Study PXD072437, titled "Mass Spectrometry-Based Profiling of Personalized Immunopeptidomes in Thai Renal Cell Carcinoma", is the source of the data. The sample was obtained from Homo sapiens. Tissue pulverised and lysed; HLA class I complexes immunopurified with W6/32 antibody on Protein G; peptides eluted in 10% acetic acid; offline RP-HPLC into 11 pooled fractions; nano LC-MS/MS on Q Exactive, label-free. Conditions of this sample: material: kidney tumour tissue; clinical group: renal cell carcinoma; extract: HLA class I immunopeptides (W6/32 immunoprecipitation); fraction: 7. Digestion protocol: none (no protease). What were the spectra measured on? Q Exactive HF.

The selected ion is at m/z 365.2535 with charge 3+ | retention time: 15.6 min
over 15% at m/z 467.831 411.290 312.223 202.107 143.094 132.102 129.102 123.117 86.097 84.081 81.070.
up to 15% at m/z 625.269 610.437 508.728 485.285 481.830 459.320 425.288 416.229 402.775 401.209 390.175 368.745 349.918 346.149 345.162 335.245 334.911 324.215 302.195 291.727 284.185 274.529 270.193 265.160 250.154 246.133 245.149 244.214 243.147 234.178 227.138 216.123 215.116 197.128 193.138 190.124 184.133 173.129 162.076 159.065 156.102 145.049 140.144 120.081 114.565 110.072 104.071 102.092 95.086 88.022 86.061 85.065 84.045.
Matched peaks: 132.102: y1, 368.745: b6++, 425.288: b7++, 481.830: b8++, 84.045: a1, 197.128: a2, 84.081: imm(K-NH3), 86.097: imm(L/I)
Leading candidate: (pyro)-QIKKVRLLI
Conf.: 40%
Other candidates: anything else [60%]
Observed mass: 1092.739 Da